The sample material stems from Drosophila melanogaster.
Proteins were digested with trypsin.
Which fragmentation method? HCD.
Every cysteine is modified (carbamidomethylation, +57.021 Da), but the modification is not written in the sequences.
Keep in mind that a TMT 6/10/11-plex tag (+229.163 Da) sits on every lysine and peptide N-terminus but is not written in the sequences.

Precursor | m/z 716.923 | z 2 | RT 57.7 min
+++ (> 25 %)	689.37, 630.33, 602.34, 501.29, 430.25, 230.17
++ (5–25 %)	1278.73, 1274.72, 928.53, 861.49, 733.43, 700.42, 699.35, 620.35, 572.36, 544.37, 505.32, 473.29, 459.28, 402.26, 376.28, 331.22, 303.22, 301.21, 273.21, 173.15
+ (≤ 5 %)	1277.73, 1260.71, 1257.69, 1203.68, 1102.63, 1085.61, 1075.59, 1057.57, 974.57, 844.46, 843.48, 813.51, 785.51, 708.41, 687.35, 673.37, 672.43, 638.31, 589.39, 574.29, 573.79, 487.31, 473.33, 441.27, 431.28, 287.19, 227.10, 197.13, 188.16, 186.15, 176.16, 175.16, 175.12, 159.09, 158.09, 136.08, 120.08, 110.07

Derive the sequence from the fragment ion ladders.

A neutral mass of 1431.831 Da follows from the precursor at m/z 716.923 with charge 2+.

y ladder (C-terminus first), start = water + proton (19.018):
y1 376.28: +357.26 = K(+229.16)
y2 505.32: +129.04 = E
y3 620.35: +115.03 = D
y4 733.43: +113.08 = L/I
y5 861.49: +128.06 = Q
y6 974.57: +113.08 = L/I
y7 1102.63: +128.06 = Q
Subtracting the last y ion from MH+: 330.21 = T with the terminal +229.16

b series, reading in from the N-terminus, initial value a proton (1.007):
b1 331.22: +330.21 = T with the terminal +229.16
b2 459.28: +128.06 = Q
b3 572.36: +113.08 = L/I
b4 700.42: +128.06 = Q
b5 813.51: +113.09 = L/I
b6 928.53: +115.02 = D
b7 1057.57: +129.04 = E
MH+ minus water minus the last b ion: 357.26 = K(+229.16)

So the match is TQLQLDEK, and its mass works out to 1431.834 Da. Note that the steps do not separate L from I.

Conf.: 99%
Explained peaks:
| m/z | ion |
|---|---|
| 230.17 | tag ion |
| 303.22 | a1 |
| 331.22 | b1 |
| 376.28 | y1 |
| 431.28 | a2 |
| 441.27 | b2-H2O |
| 459.28 | b2 |
| 487.31 | y2-H2O |
| 505.32 | y2 |
| 544.37 | a3 |
| 572.36 | b3 |
| 602.34 | y3-H2O |
| 620.35 | y3 |
| 672.43 | a4 |
| 700.42 | b4 |
| 708.41 | parent-NH3++ |
| 733.43 | y4 |
| 785.51 | a5 |
| 813.51 | b5 |
| 843.48 | y5-H2O |
| 844.46 | y5-NH3 |
| 861.49 | y5 |
| 928.53 | b6 |
| 974.57 | y6 |
| 1057.57 | b7 |
| 1085.61 | y7-NH3 |
| 1102.63 | y7 |